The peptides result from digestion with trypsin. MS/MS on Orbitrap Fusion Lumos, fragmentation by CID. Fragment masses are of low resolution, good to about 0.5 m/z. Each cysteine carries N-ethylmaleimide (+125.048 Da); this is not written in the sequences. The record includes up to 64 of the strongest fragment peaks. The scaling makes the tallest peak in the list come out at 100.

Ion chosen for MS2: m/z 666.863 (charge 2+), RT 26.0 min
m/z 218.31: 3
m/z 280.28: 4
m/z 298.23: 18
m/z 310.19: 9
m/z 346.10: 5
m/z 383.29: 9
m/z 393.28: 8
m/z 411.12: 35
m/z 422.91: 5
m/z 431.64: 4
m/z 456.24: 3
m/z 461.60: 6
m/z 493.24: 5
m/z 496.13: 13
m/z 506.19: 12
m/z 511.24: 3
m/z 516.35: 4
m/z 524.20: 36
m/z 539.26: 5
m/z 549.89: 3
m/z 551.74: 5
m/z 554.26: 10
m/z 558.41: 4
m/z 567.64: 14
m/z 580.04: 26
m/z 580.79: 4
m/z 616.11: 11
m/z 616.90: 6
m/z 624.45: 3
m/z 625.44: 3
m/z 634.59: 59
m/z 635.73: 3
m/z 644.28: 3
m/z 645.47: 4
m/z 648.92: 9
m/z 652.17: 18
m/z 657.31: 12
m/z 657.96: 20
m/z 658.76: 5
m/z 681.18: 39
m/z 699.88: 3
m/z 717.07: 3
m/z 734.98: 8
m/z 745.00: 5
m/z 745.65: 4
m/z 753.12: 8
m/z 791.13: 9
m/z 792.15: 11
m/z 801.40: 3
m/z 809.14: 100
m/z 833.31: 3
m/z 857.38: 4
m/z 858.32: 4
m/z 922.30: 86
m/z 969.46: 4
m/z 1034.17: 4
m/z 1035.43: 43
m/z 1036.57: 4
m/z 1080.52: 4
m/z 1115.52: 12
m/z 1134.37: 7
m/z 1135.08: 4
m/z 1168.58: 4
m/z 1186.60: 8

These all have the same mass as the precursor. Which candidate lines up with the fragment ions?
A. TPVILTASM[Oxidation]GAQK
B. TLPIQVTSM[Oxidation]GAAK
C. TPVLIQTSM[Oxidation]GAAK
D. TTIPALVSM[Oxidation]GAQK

Option C.

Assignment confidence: 99%
Peak identities: 298.23: b_3, 346.10: y_4, 383.29: a_4, 393.28: b_4-18, 411.12: b_4, 461.60: y_9^2, 493.24: y_5, 496.13: a_5, 506.19: b_5-18, 524.20: b_5, 567.64: y_11^2, 580.04: y_6, 616.11: y_12^2, 652.17: b_6, 657.96: parent-18^2, 681.18: y_7, 753.12: b_7, 791.13: y_8-18, 792.15: y_8-17, 809.14: y_8, 922.30: y_9, 969.46: b_9-18, 1035.43: y_10, 1036.57: y_10 M+1, 1115.52: b_11, 1134.37: y_11, 1168.58: b_12-18, 1186.60: b_12